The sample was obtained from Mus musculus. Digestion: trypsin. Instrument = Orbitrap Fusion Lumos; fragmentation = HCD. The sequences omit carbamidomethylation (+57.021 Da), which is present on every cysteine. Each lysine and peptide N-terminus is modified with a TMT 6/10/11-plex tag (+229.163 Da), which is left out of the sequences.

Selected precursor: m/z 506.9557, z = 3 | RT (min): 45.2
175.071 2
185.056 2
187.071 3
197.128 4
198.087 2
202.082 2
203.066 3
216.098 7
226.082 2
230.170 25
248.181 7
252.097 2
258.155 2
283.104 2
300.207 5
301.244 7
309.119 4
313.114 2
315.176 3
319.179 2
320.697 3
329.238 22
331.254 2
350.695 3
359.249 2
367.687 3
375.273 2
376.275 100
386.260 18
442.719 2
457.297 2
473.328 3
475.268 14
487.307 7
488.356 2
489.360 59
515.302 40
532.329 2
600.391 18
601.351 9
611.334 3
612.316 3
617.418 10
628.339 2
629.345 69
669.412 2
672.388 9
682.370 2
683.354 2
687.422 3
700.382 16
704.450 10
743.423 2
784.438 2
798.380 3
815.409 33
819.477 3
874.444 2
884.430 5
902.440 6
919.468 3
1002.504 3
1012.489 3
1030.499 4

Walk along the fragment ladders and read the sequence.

With m/z 506.9557 and charge 3+, the precursor has a neutral mass of 1517.845 Da.

y ions: C-terminus first, starting mass water plus a proton (19.018):
y1 376.275: +357.257 = K(+229.16)
y2 489.360: +113.085 = L/I
y3 617.418: +128.058 = Q
y4 704.450: +87.032 = S
y5 819.477: +115.027 = D
Between the last y ion and the whole peptide (MH+): 699.38 = a gap (residues unknown)

The b series is read from the N-terminus and starts from a proton (1.007):
b1 329.238: +328.231 = V with the terminal +229.16
b2 386.260: +57.022 = G
b3 515.302: +129.042 = E
b4 629.345: +114.043 = N
b5 700.382: +71.037 = A
b6 815.409: +115.027 = D
b7 902.440: +87.031 = S
b8 1030.499: +128.059 = Q
MH+ minus water minus the last b ion: 470.34 = a gap, perhaps K(+229.16) + L/I

Calculated mass 1517.846 Da; matched peptide VGENADSQIK. The steps do not tell L from I, so the letters chosen there are not shown by the ladders.

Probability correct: 99%
Peak annotations:
175.071	internal DS-28
185.056	internal DS-18
187.071	internal GE
198.087	internal SQ-18
203.066	internal DS
216.098	internal SQ
230.170	tag ion
301.244	a1
329.238	b1
359.249	y1-17
376.275	y1
386.260	b2
487.307	a3
489.360	y2
515.302	b3
600.391	y3-17
601.351	a4
611.334	b4-18
612.316	b4-17
617.418	y3
629.345	b4
672.388	a5
682.370	b5-18
683.354	b5-17
687.422	y4-17
700.382	b5
704.450	y4
798.380	b6-17
815.409	b6
819.477	y5
874.444	a7
884.430	b7-18
902.440	b7
1002.504	a8
1012.489	b8-18
1030.499	b8